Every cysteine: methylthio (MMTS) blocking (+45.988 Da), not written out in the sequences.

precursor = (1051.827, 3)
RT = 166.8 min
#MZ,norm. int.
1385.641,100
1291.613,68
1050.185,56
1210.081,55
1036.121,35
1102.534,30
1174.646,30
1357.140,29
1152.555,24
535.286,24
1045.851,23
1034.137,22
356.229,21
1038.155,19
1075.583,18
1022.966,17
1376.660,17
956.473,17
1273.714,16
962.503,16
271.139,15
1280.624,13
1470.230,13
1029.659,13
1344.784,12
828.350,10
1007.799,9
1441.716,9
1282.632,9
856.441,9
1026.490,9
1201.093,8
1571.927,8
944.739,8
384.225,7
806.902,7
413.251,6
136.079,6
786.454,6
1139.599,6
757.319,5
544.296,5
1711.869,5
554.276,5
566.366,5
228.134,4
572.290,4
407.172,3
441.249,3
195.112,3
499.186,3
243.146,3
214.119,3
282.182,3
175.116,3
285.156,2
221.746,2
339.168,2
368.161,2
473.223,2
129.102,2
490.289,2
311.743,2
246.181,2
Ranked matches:
#1 GGVGLGMYNTYESIVNFAHQSFQYALMR (probable)
Mods: none
Molecular formula: C142H209N37O41S2
Cleavages seen: 13 of 27
Neutral mass: 3152.459 Da
Assignments: 175.12 is y1 +R | 490.29 is y4 +ALM | 1280.62 is y10 | 806.90 is y13²⁺ +NFA | 1711.87 is y14 +V | 956.47 is y16²⁺ +SI | 1102.53 is y18²⁺ +YE | 1210.08 is y20²⁺ +NT | 1291.61 is y21²⁺ +Y | 1357.14 is y22²⁺ +M | 1385.64 is y23²⁺ +G | 214.12 is b3 +GGV | 271.14 is b4 +G | 384.23 is b5 +L | 441.25 is b6 +G | 572.29 is b7 +M | 1201.09 is y20-H2O²⁺ | 1376.66 is y23-H2O²⁺ | 554.28 is b7-H2O | 243.15 is a4 | 356.23 is a5 | 413.25 is a6 | 544.30 is a7 | 1045.85 is prec-H2O³⁺ | 228.13 is internal GLG

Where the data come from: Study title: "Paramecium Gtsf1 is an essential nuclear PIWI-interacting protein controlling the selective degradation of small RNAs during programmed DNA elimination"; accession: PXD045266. The material is from Paramecium triaurelia. Conditions of this sample: strain: 51; material: whole cells; time: about 1.5 h before onset of autogamy; extract: anti-FLAG immunoprecipitation. Proteolysis: trypsin. Analysis was carried out on LTQ Orbitrap Elite.